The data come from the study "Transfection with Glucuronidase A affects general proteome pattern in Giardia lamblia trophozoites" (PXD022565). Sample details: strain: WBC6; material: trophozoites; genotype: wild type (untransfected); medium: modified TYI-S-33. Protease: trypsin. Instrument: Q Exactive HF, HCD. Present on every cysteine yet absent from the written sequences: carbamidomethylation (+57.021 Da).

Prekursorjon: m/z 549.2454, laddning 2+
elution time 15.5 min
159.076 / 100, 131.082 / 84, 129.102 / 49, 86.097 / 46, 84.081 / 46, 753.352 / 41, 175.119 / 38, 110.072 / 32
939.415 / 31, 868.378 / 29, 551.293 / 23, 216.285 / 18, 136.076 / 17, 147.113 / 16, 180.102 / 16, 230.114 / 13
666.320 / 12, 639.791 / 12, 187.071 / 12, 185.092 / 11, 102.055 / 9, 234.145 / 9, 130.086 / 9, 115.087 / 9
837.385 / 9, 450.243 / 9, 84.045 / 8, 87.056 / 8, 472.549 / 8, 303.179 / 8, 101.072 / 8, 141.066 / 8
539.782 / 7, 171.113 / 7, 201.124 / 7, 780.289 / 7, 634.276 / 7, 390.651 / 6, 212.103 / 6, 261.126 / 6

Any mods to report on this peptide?
The answer is no.

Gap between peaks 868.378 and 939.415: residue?
The residue matching the gap of 71.037 is alanine (A), residue mass 71.037.

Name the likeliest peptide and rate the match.
SAADSDTFQR, 0.99

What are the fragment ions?
| m/z | ion |
|---|---|
| 175.119 | y1 |
| 303.179 | y2 |
| 450.243 | y3 |
| 551.293 | y4 |
| 666.320 | y5 |
| 753.352 | y6 |
| 868.378 | y7 |
| 939.415 | y8 |
| 159.076 | b2 |
| 230.114 | b3 |
| 141.066 | b2-H2O |
| 212.103 | b3-H2O |
| 131.082 | a2 |
| 187.071 | int AD |
| 84.045 | Imm-Q-NH3 |
| 101.072 | Imm-Q |

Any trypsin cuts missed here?
Missed cleavages: none.

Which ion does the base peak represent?
For m/z 159.076, the assignment is b2: the first 2 residues (SA), charge 1+.